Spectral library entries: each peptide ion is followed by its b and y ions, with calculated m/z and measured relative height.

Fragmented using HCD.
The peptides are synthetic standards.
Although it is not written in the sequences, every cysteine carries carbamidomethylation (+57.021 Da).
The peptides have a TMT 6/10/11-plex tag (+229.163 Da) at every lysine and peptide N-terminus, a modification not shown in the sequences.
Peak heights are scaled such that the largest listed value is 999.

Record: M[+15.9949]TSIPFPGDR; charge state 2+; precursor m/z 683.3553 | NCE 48
• 175.119:999 (y1)
• 290.146:30 (y2)
• 347.167:30 (y3)
• 377.206:40 (b1)
• 444.220:350 (y4)
• 478.253:20 (b2)
• 565.285:90 (b3)
• 591.289:50 (y5)
• 678.369:50 (b4)
• 688.341:260 (y6)
• 801.425:70 (y7)
• 888.457:410 (y8)
• 989.505:90 (y9)

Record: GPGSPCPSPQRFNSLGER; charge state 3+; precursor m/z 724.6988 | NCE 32
• 175.119:999 (y1)
• 287.192:430 (b1)
• 361.183:80 (y3)
• 441.266:80 (b3)
• 474.267:60 (y4)
• 489.759:40 (y8^2)
• 528.298:829 (b4)
• 561.299:70 (y5)
• 602.315:110 (y10^2)
• 675.342:90 (y6)
• 675.843:180 (b11^2)
• 694.357:430 (y12^2)
• 749.377:40 (b12^2)
• 774.373:30 (y13^2)
• 785.381:490 (b6)
• 806.399:110 (b13^2)
• 822.410:130 (y7)
• 822.899:220 (y14^2)
• 849.915:160 (b14^2)
• 866.415:40 (y15^2)
• 894.926:30 (y16^2)
• 906.457:130 (b15^2)
• 934.967:130 (b16^2)
• 943.452:320 (y17^2)
• 969.466:150 (b8)
• 999.489:619 (b17^2)

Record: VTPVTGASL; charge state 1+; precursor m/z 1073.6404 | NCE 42
• 132.102:20 (y1)
• 219.134:70 (y2)
• 329.239:999 (b1)
• 430.286:559 (b2)
• 448.240:10 (y5)
• 527.339:30 (b3)
• 626.407:70 (b4)
• 727.455:30 (b5)
• 784.477:30 (b6)

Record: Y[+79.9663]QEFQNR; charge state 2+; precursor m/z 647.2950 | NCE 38
• 175.119:809 (y1)
• 289.162:250 (y2)
• 417.220:200 (y3)
• 473.200:370 (b1)
• 564.289:529 (y4)
• 601.258:320 (b2)
• 693.331:70 (y5)
• 730.301:999 (b3)
• 821.390:160 (y6)
• 877.369:509 (b4)
• 1005.428:290 (b5)
• 1119.471:330 (b6)

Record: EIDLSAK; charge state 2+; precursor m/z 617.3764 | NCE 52
• 359.213:999 (b1)
• 376.276:240 (y1)
• 447.313:120 (y2)
• 472.297:160 (b2)
• 534.345:100 (y3)
• 587.324:759 (b3)
• 647.429:60 (y4)
• 700.408:60 (b4)
• 762.456:20 (y5)
• 787.440:30 (b5)
• 875.540:10 (y6)

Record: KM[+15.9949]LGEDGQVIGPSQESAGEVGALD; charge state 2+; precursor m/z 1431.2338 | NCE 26
• 474.256:90 (y5)
• 587.428:60 (b1)
• 603.298:40 (y6)
• 731.357:50 (y8)
• 818.389:110 (y9)
• 847.548:60 (b3)
• 947.432:60 (y10)
• 958.022:70 (b14^2)
• 1022.543:200 (b15^2)
• 1033.612:80 (b5)
• 1066.059:100 (b16^2)
• 1075.490:60 (y11)
• 1101.578:310 (b17^2)
• 1130.088:70 (b18^2)
• 1148.639:629 (b6)
• 1194.609:509 (b19^2)
• 1244.144:999 (b20^2)
• 1259.575:260 (y13)
• 1272.654:200 (b21^2)
• 1308.173:549 (b22^2)
• 1316.596:739 (y14)
• 1333.719:170 (b8)
• 1364.715:789 (b23^2)
• 1429.681:200 (y15)
• 1432.787:280 (b9)
• 1545.871:559 (b10)
• 1602.893:140 (b11)
• 1713.829:80 (y18)

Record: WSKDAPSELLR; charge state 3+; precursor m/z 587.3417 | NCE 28
• 175.119:380 (y1)
• 288.203:20 (y2)
• 401.287:140 (y3)
• 416.250:70 (b1)
• 430.773:30 (b3^2)
• 488.287:999 (b4^2)
• 523.805:240 (b5^2)
• 572.332:20 (b6^2)
• 615.848:60 (b7^2)
• 617.362:20 (y5)
• 629.372:30 (y9^2)
• 672.888:90 (y10^2)
• 680.369:340 (b8^2)
• 714.414:90 (y6)
• 736.911:230 (b9^2)
• 785.452:250 (y7)
• 793.453:140 (b10^2)
• 900.479:20 (y8)

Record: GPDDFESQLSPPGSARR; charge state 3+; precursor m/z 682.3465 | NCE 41
• 175.119:360 (y1)
• 287.192:100 (b1)
• 322.185:250 (y6^2)
• 331.220:10 (y2)
• 370.712:300 (y7^2)
• 402.257:10 (y3)
• 414.228:80 (y8^2)
• 470.770:10 (y9^2)
• 499.271:250 (b3)
• 546.311:40 (y5)
• 578.315:50 (y11^2)
• 614.298:999 (b4)
• 643.363:180 (y6)
• 716.371:80 (y13^2)
• 740.416:190 (y7)
• 761.367:370 (b5)
• 773.884:30 (y14^2)
• 827.448:80 (y8)
• 890.409:260 (b6)
• 935.960:10 (b16^2)
• 940.532:20 (y9)
• 977.441:110 (b7)
• 1105.500:100 (b8)
• 1218.584:10 (b9)

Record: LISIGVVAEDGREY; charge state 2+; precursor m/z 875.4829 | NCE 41
• 182.081:40 (y1)
• 311.124:20 (y2)
• 343.254:999 (b1)
• 456.338:380 (b2)
• 467.225:30 (y3)
• 524.246:939 (y4)
• 543.370:400 (b3)
• 639.273:120 (y5)
• 656.454:90 (b4)
• 713.476:340 (b5)
• 720.425:20 (b12^2)
• 768.316:20 (y6)
• 812.544:170 (b6)
• 839.353:40 (y7)
• 911.613:60 (b7)
• 938.421:40 (y8)
• 982.650:30 (b8)
• 1037.490:20 (y9)
• 1094.511:80 (y10)
• 1207.595:30 (y11)
• 1226.719:20 (b10)
• 1294.627:70 (y12)
• 1407.711:40 (y13)

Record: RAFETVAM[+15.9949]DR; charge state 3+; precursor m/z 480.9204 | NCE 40
• 175.119:999 (y1)
• 193.639:180 (b1^2)
• 229.158:50 (b2^2)
• 290.146:140 (y2)
• 302.692:60 (b3^2)
• 367.213:350 (b4^2)
• 386.271:40 (b1)
• 417.737:380 (b5^2)
• 437.181:20 (y3)
• 457.308:20 (b2)
• 467.271:340 (b6^2)
• 502.790:310 (b7^2)
• 508.218:100 (y4)
• 576.308:10 (b8^2)
• 604.377:30 (b3)
• 607.287:30 (y5)
• 633.821:10 (b9^2)
• 708.334:20 (y6)
• 733.419:90 (b4)
• 834.467:130 (b5)
• 933.536:70 (b6)
• 1004.573:40 (b7)

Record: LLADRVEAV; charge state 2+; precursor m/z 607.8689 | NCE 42
• 118.086:360 (y1)
• 189.123:370 (y2)
• 318.166:40 (y3)
• 343.254:999 (b1)
• 399.755:749 (b5^2)
• 417.234:10 (y4)
• 449.290:90 (b6^2)
• 456.338:739 (b2)
• 513.811:569 (b7^2)
• 527.375:569 (b3)
• 549.329:120 (b8^2)
• 573.336:869 (y5)
• 642.402:729 (b4)
• 688.362:70 (y6)
• 759.400:190 (y7)
• 798.503:20 (b5)
• 872.484:400 (y8)

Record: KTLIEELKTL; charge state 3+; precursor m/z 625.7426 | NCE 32
• 233.150:60 (y2)
• 294.218:140 (b1^2)
• 344.742:260 (b2^2)
• 401.284:999 (b3^2)
• 457.826:869 (b4^2)
• 522.347:779 (b5^2)
• 586.868:799 (b6^2)
• 590.407:430 (y3)
• 643.410:470 (b7^2)
• 703.492:280 (y4)
• 801.560:60 (b3)
• 822.039:40 (b8^2)
• 832.534:200 (y5)
• 914.644:40 (b4)
• 961.577:340 (y6)
• 1043.687:40 (b5)
• 1074.661:190 (y7)
• 1172.729:30 (b6)
• 1187.745:40 (y8)
• 1288.792:50 (y9)